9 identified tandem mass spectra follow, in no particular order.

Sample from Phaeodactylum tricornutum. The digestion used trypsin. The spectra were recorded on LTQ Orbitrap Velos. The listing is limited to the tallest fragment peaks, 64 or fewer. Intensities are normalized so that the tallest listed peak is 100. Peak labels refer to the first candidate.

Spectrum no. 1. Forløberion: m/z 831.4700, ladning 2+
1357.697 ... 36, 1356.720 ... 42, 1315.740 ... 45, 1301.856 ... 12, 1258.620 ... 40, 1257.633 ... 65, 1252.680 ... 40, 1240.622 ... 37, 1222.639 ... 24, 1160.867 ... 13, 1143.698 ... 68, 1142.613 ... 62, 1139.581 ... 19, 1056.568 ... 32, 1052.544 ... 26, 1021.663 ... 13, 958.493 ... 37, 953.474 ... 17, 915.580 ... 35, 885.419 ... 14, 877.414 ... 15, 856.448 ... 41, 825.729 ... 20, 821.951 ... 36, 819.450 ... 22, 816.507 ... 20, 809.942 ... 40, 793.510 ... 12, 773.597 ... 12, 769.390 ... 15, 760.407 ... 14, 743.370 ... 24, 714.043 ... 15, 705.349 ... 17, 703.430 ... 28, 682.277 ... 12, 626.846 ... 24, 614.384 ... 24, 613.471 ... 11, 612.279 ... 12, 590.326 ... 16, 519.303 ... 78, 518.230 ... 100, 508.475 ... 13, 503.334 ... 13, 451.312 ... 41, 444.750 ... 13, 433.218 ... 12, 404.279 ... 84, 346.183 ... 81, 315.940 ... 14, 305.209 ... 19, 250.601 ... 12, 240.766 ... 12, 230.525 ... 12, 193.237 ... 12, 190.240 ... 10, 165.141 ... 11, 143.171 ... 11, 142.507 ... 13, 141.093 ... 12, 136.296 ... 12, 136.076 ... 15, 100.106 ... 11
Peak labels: 305.209 intact tag, 346.183 y_3, 404.279 b_1, 518.230 y_5, 519.303 b_2, 703.430 b_4, 816.507 b_5, 821.951 parent-H2O++, 915.580 b_6, 958.493 y_9, 1142.613 y_11, 1143.698 b_8, 1240.622 y_12-NH3, 1257.633 y_12, 1315.740 b_10
ID: [iTRAQ8plex]-VDAILVLDGDGNR isolated at M+1 - high
Monoisotopic mass: 1659.9099 Da | Matched intensity: 46% | Backbone bonds with an ion: 7 of 12 | Protein's organism: Phaeodactylum tricornutum | Observed mass: 1660.925 Da (M+1 peak) | Stretches of unproven order: A3-I4, L7-D8, G9-D10, G11-R13

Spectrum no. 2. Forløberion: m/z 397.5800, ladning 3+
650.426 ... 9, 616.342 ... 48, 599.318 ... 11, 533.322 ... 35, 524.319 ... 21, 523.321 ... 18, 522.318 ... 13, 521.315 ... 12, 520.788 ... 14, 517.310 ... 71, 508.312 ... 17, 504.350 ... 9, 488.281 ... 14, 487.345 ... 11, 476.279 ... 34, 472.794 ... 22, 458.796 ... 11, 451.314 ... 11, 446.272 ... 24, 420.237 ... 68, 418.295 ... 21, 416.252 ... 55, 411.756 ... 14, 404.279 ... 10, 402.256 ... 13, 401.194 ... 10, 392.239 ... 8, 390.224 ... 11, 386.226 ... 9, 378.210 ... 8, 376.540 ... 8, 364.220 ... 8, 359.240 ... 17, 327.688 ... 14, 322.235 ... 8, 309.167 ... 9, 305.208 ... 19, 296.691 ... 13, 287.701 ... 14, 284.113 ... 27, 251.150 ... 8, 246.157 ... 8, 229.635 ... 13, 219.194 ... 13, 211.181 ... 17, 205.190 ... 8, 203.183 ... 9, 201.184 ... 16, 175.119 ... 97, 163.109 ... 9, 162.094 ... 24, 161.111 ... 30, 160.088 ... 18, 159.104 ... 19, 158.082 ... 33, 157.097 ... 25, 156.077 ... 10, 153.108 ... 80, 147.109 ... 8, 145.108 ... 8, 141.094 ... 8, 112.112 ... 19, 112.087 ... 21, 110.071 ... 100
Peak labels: 112.087 Imm-R-NH3, 175.119 y_1, 246.157 y_2, 287.701 b_2++, 359.240 y_3, 378.210 y_6-NH3++, 416.252 b_4++, 418.295 b_1, 472.794 b_5++, 488.281 y_4, 508.312 b_6++, 599.318 y_5-NH3, 616.342 y_5
ID: [iTRAQ8plex]-LRQEIAR isolated at M+1 - high
Monoisotopic mass: 1188.7246 Da | Matched intensity: 26% | Backbone bonds with an ion: 6 of 6 | Protein's organism: Phaeodactylum tricornutum | Observed mass: 1189.718 Da (M+1 peak) | Stretches of unproven order: none

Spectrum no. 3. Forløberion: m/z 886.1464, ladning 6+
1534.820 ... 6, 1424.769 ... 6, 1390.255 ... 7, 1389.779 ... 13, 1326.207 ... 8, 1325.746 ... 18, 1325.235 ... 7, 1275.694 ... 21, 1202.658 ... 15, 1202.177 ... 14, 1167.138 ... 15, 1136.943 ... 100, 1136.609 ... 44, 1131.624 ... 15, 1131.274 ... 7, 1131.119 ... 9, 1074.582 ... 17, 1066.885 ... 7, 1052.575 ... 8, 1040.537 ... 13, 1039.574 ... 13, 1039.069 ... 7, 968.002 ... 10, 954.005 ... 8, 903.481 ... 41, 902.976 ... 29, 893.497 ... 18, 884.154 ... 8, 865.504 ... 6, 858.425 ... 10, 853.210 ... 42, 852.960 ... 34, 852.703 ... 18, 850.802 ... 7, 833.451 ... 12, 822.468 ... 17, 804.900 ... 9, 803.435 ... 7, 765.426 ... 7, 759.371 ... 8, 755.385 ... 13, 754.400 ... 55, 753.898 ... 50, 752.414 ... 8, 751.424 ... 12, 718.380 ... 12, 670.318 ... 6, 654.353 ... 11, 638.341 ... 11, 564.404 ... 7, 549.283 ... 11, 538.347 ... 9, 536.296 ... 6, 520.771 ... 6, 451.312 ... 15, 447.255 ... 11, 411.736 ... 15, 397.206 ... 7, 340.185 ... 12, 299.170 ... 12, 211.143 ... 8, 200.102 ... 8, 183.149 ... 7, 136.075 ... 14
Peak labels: 136.075 Imm-Y, 299.170 internal QAV, 340.185 internal PLE, 397.206 internal PLEG, 451.312 y_1, 564.404 y_2, 638.341 b_3, 751.424 b_4, 822.468 b_5, 850.802 y_20+++, 865.504 y_5, 893.497 b_6, 954.005 y_13++, 1039.069 y_15++, 1039.574 y_15++ isotope, 1040.537 b_7, 1074.582 y_16++, 1131.119 y_17++, 1131.624 y_17++ isotope, 1136.609 y_28+++, 1136.943 y_28+++ isotope, 1202.177 y_19++, 1275.694 y_20++, 1325.235 y_21++, 1325.746 y_21++ isotope, 1424.769 y_23++, 1534.820 y_25++
ID: [iTRAQ8plex]-FADLAAM[Oxidation]GPLQAVQAVPLEGYAQVFAAIAAVEIYELTHRDGELK[iTRAQ8plex] isolated at M+1 - fairly high
Monoisotopic mass: 5309.8260 Da | Matched intensity: 44% | Backbone bonds with an ion: 18 of 43 | Observed mass: 5310.835 Da (M+1 peak) | Stretches of unproven order: F1-D3, G8-V16, P17-E19, G20-Y21, A22-Q23, A30-V31, E32-R39, D40-E42

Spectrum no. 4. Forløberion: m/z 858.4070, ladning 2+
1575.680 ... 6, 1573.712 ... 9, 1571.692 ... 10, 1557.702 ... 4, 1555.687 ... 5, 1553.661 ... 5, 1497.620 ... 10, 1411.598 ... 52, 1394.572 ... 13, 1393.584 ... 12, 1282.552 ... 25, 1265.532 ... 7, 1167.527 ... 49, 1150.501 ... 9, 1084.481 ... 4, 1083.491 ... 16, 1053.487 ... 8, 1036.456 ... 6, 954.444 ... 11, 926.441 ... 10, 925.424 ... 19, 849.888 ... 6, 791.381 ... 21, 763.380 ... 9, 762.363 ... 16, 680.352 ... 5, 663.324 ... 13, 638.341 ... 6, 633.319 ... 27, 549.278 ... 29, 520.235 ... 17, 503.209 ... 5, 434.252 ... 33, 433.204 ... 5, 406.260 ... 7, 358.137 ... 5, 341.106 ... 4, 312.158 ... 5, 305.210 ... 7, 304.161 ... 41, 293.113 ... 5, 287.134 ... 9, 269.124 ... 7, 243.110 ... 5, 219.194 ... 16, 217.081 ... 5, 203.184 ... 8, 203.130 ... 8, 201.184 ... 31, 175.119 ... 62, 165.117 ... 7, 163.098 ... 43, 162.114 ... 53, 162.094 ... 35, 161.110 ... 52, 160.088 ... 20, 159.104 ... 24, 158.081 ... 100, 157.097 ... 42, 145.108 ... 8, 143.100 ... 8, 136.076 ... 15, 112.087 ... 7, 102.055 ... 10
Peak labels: 102.055 Imm-E, 112.087 Imm-R-NH3, 136.076 Imm-Y, 175.119 y_1, 217.081 internal SE, 243.110 internal NQ, 287.134 y_2-NH3, 293.113 internal YE, 304.161 y_2, 305.210 intact tag, 358.137 internal DNQ, 406.260 a_1, 433.204 y_3, 434.252 b_1, 503.209 y_4-NH3, 520.235 y_4, 549.278 b_2, 633.319 y_5, 663.324 b_3, 762.363 y_6, 791.381 b_4, 849.888 parent-NH3++, 925.424 y_7, 954.444 b_5, 1036.456 y_8-NH3, 1053.487 y_8, 1083.491 b_6, 1150.501 y_9-NH3, 1167.527 y_9, 1265.532 y_10-NH3, 1282.552 y_10
ID: [iTRAQ8plex]-EDNQYELSEER - high
Monoisotopic mass: 1714.7953 Da | Error: +2.4 ppm | Matched intensity: 44% | Backbone bonds with an ion: 10 of 10 | Protein's organism: Phaeodactylum tricornutum | Observed mass: 1714.799 Da | Stretches of unproven order: none

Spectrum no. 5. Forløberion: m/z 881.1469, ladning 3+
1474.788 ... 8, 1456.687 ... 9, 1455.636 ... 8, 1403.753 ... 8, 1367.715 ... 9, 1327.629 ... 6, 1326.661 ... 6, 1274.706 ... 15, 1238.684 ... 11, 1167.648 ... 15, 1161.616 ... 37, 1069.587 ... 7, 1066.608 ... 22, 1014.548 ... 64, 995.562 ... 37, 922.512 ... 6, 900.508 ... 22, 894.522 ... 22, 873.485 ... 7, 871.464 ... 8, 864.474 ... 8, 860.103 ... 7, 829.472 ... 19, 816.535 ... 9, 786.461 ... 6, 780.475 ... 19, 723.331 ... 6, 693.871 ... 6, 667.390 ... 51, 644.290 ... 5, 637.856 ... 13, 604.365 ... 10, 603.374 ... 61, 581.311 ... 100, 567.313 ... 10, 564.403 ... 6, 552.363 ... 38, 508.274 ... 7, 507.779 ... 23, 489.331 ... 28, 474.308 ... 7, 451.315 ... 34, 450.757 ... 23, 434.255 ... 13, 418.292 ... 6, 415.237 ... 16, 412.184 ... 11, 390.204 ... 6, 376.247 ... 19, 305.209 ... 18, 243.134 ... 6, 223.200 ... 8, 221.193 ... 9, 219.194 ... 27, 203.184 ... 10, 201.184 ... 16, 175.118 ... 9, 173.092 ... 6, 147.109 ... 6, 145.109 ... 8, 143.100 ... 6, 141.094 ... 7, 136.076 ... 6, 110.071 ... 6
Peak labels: 173.092 internal AT, 243.134 internal LE, 305.209 intact tag, 376.247 b_1, 390.204 internal FLE, 412.184 internal NPQ[Deamidated]A, 451.315 y_1, 489.331 b_2, 552.363 y_2, 603.374 b_3, 667.390 y_3, 780.475 y_4, 829.472 b_5, 871.464 y_13++, 894.522 y_5, 900.508 b_6, 995.562 y_6, 1014.548 b_7, 1066.608 y_7, 1161.616 b_8, 1167.648 y_8, 1238.684 y_9, 1274.706 b_9, 1367.715 y_10, 1403.753 b_10, 1474.788 b_11
ID: [iTRAQ8plex]-AINPQ[Deamidated]ANFLEATATNIDTK[iTRAQ8plex] - fairly high
Monoisotopic mass: 2640.4220 Da | Error: -1.2 ppm | Matched intensity: 57% | Backbone bonds with an ion: 17 of 18 | Protein's organism: Phaeodactylum tricornutum | Observed mass: 2640.419 Da | Stretches of unproven order: P4-Q5

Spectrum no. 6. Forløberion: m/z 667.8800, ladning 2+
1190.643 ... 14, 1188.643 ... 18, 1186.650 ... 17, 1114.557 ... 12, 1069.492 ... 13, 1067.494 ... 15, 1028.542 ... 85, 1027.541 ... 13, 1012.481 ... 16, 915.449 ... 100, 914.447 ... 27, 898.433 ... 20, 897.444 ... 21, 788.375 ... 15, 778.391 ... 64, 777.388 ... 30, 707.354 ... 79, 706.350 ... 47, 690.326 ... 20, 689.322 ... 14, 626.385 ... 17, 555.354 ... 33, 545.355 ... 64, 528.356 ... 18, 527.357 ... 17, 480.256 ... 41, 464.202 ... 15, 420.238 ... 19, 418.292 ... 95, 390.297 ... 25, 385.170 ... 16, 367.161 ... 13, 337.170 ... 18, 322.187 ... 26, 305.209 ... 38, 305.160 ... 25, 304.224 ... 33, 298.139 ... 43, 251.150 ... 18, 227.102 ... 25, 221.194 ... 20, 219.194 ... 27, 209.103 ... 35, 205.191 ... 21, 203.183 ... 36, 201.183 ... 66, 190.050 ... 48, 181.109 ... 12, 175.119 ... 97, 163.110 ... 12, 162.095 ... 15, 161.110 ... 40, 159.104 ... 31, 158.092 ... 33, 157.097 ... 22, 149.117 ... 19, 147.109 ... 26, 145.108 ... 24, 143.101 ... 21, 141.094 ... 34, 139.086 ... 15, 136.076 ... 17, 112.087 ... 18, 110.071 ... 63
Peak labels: 110.071 Imm-H, 112.087 Imm-R-NH3, 158.092 y_1-NH3, 175.119 y_1, 298.139 internal APE, 305.160 y_2-NH3, 322.187 y_2, 385.170 internal PEAS, 390.297 a_1, 418.292 b_1, 480.256 y_4, 527.357 a_2, 528.356 a_2 isotope, 555.354 b_2, 689.322 y_6-NH3, 690.326 y_6-NH3 isotope, 706.350 y_6, 707.354 y_6 isotope, 777.388 y_7, 778.391 y_7 isotope, 914.447 y_8, 915.449 y_8 isotope
ID: [iTRAQ8plex]-LHAPEASFR isolated at M+3 - high
Monoisotopic mass: 1330.7300 Da | Matched intensity: 47% | Backbone bonds with an ion: 6 of 8 | Protein's organism: Phaeodactylum tricornutum | Observed mass: 1333.745 Da (M+3 peak) | Stretches of unproven order: P4-E5, A6-S7

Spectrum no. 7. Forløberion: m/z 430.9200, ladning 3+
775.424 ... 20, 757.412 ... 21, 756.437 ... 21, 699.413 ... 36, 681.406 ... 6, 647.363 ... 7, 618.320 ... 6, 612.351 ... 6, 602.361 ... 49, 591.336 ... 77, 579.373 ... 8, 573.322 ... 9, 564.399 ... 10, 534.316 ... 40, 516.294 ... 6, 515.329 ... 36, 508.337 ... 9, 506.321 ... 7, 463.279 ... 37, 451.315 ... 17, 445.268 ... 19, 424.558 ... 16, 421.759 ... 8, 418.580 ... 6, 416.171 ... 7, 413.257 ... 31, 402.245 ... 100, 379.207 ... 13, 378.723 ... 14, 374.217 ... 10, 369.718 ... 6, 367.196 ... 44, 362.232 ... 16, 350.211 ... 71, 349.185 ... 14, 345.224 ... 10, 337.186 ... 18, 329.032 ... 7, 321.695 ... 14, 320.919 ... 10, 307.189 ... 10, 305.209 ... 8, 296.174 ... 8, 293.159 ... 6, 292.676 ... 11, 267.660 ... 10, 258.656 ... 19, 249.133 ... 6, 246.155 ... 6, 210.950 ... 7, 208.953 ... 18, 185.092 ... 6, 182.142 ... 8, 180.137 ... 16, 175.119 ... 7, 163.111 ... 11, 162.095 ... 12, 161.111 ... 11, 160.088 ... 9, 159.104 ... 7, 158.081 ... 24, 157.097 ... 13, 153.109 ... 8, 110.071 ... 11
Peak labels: 157.097 internal GV, 175.119 y_1, 185.092 internal PS, 246.155 y_2, 292.676 y_6-H2O++, 345.224 y_3, 350.211 y_7++, 362.232 b_1, 369.718 y_8-H2O++, 378.723 y_8++, 402.245 y_4, 445.268 b_2-H2O, 463.279 b_2, 506.321 a_3, 515.329 y_5, 534.316 b_3, 573.322 b_4-H2O, 591.336 b_4, 602.361 y_6, 681.406 y_7-H2O, 699.413 y_7, 756.437 y_8, 757.412 b_6-H2O, 775.424 b_6
ID: [iTRAQ8plex]-GTAGPSLGVAR isolated at M+1 - high
Monoisotopic mass: 1288.7406 Da | Matched intensity: 57% | Backbone bonds with an ion: 10 of 10 | Protein's organism: Phaeodactylum tricornutum | Observed mass: 1289.738 Da (M+1 peak) | Stretches of unproven order: none

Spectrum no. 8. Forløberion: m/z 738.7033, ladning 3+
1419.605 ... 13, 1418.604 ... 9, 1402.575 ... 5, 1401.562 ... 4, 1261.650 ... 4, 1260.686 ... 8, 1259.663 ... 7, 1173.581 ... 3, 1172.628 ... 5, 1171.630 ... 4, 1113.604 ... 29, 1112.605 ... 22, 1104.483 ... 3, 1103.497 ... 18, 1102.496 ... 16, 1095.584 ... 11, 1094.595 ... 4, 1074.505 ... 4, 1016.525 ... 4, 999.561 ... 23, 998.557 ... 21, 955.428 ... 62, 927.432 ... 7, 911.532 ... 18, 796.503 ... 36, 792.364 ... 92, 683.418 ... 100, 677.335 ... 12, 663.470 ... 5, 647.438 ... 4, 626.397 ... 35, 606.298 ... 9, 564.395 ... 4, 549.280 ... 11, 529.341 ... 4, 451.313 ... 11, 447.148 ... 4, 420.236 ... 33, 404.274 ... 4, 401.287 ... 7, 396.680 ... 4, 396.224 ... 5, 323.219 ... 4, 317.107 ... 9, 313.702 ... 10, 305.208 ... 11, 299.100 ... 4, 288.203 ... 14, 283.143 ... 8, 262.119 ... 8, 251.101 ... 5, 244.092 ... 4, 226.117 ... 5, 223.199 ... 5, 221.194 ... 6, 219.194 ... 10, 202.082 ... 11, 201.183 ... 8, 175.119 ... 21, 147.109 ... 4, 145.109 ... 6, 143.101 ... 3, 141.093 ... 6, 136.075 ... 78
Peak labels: 136.075 Imm-Y, 175.119 y_1, 202.082 internal NS, 226.117 internal PQ, 244.092 internal GAD, 262.119 internal FN, 288.203 y_2, 299.100 internal NSD-H2O, 313.702 y_5++, 317.107 internal NSD, 396.224 internal IGPQ, 401.287 y_3, 420.236 b_1, 529.341 y_4, 549.280 b_2, 606.298 b_3, 626.397 y_5, 677.335 b_4, 683.418 y_6, 792.364 b_5, 796.503 y_7, 911.532 y_8, 927.432 a_6, 955.428 b_6, 998.557 y_9, 999.561 y_9 isotope, 1074.505 a_7, 1094.595 y_10-H2O, 1095.584 y_10-NH3, 1102.496 b_7, 1103.497 b_7 isotope, 1112.605 y_10, 1113.604 y_10 isotope, 1259.663 y_11, 1401.562 b_10-NH3, 1402.575 b_10-NH3 isotope, 1418.604 b_10, 1419.605 b_10 isotope
ID: [iTRAQ8plex]-N[Deamidated]EGADYFNSDIGPQILR - high
Monoisotopic mass: 2213.0907 Da | Error: -1.2 ppm | Matched intensity: 84% | Backbone bonds with an ion: 16 of 16 | Protein's organism: Phaeodactylum tricornutum | Observed mass: 2213.088 Da | Stretches of unproven order: none

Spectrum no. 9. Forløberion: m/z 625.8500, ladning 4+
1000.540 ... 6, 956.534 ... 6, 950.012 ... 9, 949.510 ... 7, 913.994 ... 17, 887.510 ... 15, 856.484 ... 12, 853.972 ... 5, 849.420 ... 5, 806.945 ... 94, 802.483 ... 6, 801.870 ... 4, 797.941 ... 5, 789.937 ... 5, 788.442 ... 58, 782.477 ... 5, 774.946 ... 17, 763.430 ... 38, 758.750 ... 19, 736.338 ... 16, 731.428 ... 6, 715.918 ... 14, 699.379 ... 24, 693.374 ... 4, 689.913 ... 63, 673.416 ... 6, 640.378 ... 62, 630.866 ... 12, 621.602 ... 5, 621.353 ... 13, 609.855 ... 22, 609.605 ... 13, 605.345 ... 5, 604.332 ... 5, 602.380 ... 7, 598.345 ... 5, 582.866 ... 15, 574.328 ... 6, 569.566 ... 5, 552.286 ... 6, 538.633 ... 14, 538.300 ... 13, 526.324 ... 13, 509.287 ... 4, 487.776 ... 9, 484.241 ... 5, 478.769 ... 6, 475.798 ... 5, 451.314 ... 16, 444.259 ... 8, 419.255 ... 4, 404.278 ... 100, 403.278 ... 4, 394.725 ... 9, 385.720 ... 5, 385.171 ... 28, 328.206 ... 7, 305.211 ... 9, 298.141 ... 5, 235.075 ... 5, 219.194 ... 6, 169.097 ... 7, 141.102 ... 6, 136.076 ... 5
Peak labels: 235.075 internal SM[Oxidation], 305.211 intact tag, 385.171 internal PTAD, 404.278 b_1, 419.255 y_4++, 451.314 y_1, 475.798 y_5++, 484.241 internal PTADV, 509.287 y_10+++, 526.324 y_6++, 538.300 y_11+++, 538.633 y_11+++ isotope, 582.866 y_7++, 602.380 b_3, 609.605 parent-CH4SO++++, 609.855 parent-CH4SO++++ isotope, 621.353 parent-NH3++++, 621.602 parent-NH3++++ isotope, 640.378 y_8++, 673.416 b_4, 689.913 y_9++, 699.379 y_16+++, 731.428 y_10-CH4SO++, 763.430 y_10++, 774.946 y_11-CH4SO++, 788.442 b_5, 797.941 y_11-H2O++, 806.945 y_11++, 856.484 y_12++, 887.510 b_6, 913.994 y_13++, 949.510 y_14++, 950.012 y_14++ isotope, 956.534 b_7-H2O
ID: [iTRAQ8plex]-VPTADVSM[Oxidation]VDLTIRTEK[iTRAQ8plex] isolated at M+1 - high
Monoisotopic mass: 2498.3875 Da | Matched intensity: 78% | Backbone bonds with an ion: 13 of 16 | Protein's organism: Phaeodactylum tricornutum | Observed mass: 2499.371 Da (M+1 peak) | Stretches of unproven order: P2-T3, R14-E16